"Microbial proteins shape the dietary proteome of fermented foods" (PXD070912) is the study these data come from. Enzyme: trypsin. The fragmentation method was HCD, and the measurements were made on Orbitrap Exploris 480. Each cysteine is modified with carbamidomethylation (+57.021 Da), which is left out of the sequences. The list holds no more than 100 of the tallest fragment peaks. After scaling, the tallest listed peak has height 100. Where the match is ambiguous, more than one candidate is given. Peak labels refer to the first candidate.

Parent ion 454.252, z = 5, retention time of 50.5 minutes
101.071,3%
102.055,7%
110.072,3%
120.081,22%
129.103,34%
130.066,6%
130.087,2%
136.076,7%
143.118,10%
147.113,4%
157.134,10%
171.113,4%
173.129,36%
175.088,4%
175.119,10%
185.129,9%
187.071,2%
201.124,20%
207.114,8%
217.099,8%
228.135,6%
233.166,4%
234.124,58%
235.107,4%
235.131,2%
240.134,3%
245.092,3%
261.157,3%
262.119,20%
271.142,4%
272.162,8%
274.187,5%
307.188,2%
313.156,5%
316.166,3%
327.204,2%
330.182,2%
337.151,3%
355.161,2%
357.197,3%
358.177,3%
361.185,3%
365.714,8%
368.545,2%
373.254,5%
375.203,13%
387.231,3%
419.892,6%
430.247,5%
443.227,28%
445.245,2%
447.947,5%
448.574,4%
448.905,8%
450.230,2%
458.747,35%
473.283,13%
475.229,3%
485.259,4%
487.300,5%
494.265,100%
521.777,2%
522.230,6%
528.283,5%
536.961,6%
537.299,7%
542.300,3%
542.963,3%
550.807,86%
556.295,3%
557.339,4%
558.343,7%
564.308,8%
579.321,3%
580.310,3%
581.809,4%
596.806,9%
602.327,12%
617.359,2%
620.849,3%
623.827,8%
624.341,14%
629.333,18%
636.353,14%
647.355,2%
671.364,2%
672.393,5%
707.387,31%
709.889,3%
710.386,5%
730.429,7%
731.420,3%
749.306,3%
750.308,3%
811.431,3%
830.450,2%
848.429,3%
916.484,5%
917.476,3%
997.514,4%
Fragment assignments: 147.113 (y1), 261.157 (y2), 617.359 (y5), 387.231 (y7++), 564.308 (y11++), 620.849 (y12++), 542.963 (y15+++), 171.113 (b2), 528.283 (b5), 450.230 (b8++), 129.103 (y1-H2O), 130.087 (y1-NH3), 624.341 (b6-NH3), 143.118 (a2), 102.055 (imm(E))
Assignment: GLKDNIEEKLPAGEGVVKENK
Estimated probability: 0.90
Modified residues: none; Formula: C98H167N27O34; Intensity explained: 11%; Bonds covered: 10 of 20; Stretches of unproven order: G1-L2, K3-N5, P11-E14, G15-V16, V17-E19
Another precursor seems to contribute: NFLAGEKDNVVR (3+, m/z 454.58): 175.119 (y1), 262.119 (b2), 274.187 (y2), 373.254 (y3), 375.203 (b3), 487.300 (y4), 602.327 (y5), 916.484 (y8)